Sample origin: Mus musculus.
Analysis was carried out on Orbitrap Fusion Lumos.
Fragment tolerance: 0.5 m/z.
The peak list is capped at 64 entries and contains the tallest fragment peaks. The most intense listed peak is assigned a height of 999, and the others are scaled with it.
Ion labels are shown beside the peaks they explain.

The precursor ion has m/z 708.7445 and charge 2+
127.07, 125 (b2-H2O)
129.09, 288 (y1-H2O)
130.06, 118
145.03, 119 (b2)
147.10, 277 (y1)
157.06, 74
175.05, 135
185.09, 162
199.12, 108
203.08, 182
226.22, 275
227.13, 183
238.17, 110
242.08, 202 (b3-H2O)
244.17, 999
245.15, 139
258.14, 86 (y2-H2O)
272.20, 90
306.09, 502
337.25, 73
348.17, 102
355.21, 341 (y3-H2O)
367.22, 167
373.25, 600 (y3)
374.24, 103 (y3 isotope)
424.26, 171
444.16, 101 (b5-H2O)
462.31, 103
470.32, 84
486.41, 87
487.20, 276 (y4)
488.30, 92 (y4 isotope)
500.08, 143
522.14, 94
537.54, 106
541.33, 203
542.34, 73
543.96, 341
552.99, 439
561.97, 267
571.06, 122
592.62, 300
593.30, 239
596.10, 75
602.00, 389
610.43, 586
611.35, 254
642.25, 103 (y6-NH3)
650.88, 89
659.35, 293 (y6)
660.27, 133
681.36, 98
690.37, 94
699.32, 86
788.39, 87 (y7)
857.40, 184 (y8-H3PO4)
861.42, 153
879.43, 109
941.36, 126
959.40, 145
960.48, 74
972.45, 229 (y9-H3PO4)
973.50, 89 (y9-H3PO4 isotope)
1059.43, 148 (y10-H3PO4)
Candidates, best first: {"GSDSDS[+79.9663]EGDNPEK": "75%", "GS[+79.9663]DSDSEGDNPEK": "15%", "GSDS[+79.9663]DSEGDNPEK": "5%"}
Positional isomers that this scan does not fully resolve.
Protein's organism: Mus musculus